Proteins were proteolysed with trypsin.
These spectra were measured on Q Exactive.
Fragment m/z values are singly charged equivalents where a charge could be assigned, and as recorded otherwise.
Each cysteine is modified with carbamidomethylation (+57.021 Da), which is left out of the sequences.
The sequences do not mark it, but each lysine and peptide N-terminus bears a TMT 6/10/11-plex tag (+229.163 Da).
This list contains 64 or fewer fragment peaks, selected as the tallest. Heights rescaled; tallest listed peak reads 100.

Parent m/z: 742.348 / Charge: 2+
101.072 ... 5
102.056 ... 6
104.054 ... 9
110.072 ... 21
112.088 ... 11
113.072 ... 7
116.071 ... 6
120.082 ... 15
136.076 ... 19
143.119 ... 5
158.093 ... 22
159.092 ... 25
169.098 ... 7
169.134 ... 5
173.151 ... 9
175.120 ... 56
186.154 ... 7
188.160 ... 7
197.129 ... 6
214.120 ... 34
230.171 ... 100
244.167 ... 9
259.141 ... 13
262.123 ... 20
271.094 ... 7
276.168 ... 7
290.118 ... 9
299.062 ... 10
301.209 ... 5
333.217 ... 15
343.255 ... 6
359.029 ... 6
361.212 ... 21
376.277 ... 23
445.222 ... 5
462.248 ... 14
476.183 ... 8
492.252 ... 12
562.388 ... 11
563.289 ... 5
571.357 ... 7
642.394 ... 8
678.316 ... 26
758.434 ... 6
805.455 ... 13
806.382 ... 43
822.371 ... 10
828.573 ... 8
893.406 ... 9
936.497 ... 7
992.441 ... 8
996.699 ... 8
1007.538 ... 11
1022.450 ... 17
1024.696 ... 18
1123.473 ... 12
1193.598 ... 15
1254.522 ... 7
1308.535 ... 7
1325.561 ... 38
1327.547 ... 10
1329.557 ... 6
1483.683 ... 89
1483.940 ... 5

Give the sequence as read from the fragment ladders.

For precursor m/z 742.348 and charge 2+: neutral mass 1482.681 Da.

Beginning at water plus a proton (19.018), read the y ions from the C-terminus:
y1 175.120: +156.102 = R
y2 276.168: +101.048 = T
y3 462.248: +186.080 = W
y? 806.382: +344.134 = residues not identified by this step
y? 992.441: +186.059 = a gap that could be A + D, or E + G
y? 1123.473: +131.032 = M
Taking the last y ion from MH+ leaves 360.22 = M with the terminal +229.16

b ions: N-terminus first, starting mass one proton (1.007):
b1 361.212: +360.205 = M with the terminal +229.16
b2 492.252: +131.040 = M
b3 563.289: +71.037 = A
b4 678.316: +115.027 = D
b6 822.371: +144.055 = a gap that could be G + S
b7 893.406: +71.035 = A
b8 1022.450: +129.044 = E
Final b -> MH+ less water: 443.23 = residues not identified by this step

Result: MMAD[gap 144.055]AEWTR, incomplete where a mass is shown.

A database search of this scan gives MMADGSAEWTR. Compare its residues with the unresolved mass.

GS accounts for the 144.055 gap (calc. 144.053).
Whole peptide: calculated 1482.680 Da, measured 1482.681.

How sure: 99%
What each peak is: [(175.120, "y1"), (276.168, "y2"), (462.248, "y3"), (806.382, "y7"), (992.441, "y9"), (1123.473, "y10"), (361.212, "b1"), (492.252, "b2"), (563.289, "b3"), (678.316, "b4"), (822.371, "b6"), (893.406, "b7"), (1022.450, "b8"), (158.093, "y1-NH3"), (259.141, "y2-NH3"), (445.222, "y3-NH3"), (333.217, "a1"), (1483.683, "prec"), (102.056, "imm. E"), (104.054, "imm. M"), (112.088, "imm. R-NH3"), (159.092, "imm. W"), (230.171, "cleaved tag")]